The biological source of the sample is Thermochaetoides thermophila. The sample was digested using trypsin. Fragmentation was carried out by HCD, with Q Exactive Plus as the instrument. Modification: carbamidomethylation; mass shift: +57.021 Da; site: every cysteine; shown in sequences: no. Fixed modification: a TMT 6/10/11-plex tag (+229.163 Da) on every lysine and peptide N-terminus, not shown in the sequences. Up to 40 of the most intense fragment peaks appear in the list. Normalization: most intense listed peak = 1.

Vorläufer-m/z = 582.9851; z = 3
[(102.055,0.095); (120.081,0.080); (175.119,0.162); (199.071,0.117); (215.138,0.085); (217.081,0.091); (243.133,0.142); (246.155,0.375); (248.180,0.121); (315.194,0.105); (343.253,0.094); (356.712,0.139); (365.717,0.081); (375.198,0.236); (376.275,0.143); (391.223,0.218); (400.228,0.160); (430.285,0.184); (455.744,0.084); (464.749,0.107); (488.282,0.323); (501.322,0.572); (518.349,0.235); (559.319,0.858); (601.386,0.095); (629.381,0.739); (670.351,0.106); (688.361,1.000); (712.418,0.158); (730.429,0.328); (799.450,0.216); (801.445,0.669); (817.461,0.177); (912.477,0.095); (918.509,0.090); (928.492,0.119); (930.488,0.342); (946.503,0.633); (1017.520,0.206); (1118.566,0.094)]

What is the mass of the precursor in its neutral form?
1745.933 Da, calculated as (m/z − 1.00728) × 3.

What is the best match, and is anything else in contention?
1. ISAQTSELEALEAR: 0.99

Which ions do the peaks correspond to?
- 102.06: imm. E
- 175.12: y1
- 199.07: internal SE-H2O
- 215.14: internal EL-CO
- 217.08: internal SE
- 243.13: internal EL
- 246.16: y2
- 343.25: b1
- 375.20: y3
- 430.29: b2
- 488.28: y4
- 501.32: b3
- 559.32: y5
- 601.39: a4
- 629.38: b4
- 670.35: y6-H2O
- 688.36: y6
- 712.42: b5-H2O
- 730.43: b5
- 799.45: b6-H2O
- 801.45: y7
- 817.46: b6
- 912.48: y8-H2O
- 918.51: a7
- 928.49: b7-H2O
- 930.49: y8
- 946.50: b7
- 1017.52: y9
- 1118.57: y10

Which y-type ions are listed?
y1, y2, y3, y4, y5, y6, y7, y8, y9 and y10.